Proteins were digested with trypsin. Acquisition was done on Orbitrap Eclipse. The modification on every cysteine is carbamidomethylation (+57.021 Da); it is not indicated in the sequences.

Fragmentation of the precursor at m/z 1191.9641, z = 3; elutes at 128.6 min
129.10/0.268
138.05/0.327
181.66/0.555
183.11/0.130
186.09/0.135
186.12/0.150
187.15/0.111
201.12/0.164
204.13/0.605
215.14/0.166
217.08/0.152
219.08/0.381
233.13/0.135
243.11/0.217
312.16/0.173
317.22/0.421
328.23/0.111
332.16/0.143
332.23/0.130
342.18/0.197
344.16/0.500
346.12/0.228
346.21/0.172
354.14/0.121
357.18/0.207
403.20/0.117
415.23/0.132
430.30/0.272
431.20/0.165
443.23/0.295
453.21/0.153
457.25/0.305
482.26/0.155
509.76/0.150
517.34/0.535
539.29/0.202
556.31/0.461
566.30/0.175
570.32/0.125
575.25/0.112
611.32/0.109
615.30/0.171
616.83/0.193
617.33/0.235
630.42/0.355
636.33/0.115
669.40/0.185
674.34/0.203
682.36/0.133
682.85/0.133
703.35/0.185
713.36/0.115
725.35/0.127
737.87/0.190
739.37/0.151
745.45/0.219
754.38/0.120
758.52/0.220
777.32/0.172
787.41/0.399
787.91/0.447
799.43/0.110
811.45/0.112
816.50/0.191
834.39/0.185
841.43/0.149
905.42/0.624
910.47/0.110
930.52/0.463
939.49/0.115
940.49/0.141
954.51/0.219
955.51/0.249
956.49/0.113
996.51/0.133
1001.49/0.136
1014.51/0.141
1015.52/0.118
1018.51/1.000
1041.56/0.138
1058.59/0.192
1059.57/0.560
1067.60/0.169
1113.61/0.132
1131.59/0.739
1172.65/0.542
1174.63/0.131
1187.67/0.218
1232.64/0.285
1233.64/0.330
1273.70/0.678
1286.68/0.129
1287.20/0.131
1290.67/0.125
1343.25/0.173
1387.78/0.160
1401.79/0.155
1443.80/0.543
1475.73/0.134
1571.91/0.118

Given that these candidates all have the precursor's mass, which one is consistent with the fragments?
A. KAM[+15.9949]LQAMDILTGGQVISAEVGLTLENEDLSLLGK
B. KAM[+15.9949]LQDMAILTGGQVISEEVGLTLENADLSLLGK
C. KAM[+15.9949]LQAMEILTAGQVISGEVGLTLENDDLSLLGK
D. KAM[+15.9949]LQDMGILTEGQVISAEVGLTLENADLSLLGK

B (KAM[+15.9949]LQDMAILTGGQVISEEVGLTLENADLSLLGK).

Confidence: very likely
Alternative assignments: KAMLQDM[+15.9949]AILTGGQVISEEVGLTLENADLSLLGK - long shot
Ion assignments under the best match: 1018.51 b9, 1131.59 b10, 1273.70 y12, 905.42 b8, 204.13 y2, 1059.57 y10, 1443.80 y14, 1172.65 y11, 517.34 y5, 344.16 int(TGGQ), 930.52 y9, 787.91 b15++ isotope, 317.22 y3, 787.41 b15++, 219.08 int(AM[+15.9949]), 630.42 y6, 1233.64 b11 isotope, 443.23 b4-NH3, 1232.64 b11, 430.30 y4, 129.10 y1-H2O, 617.33 b11++ isotope, 346.12 int(SEE), 745.45 y7, 954.51 b9-CH4SO, 243.11 int(GGQ), 357.18 int(LQD), 342.18 int(GGQV), 616.83 b11++, 737.87 b14++, 834.39 b7, 703.35 b6, 566.30 b10++, 1067.60 b10-CH4SO, 215.14 int(LT), 431.20 int(DMAI), 201.12 int(IS), 453.21 b8++, 217.08 int(SE), 509.76 b9++, 186.12 y2-H2O, 841.43 b8-CH4SO, 332.16 int(AM[+15.9949]L), 1041.56 y10-H2O, 1001.49 b9-NH3, 186.09 int(GQ), 183.11 b2-NH3, 636.33 b12-H2O++, 187.15 int(LT-CO)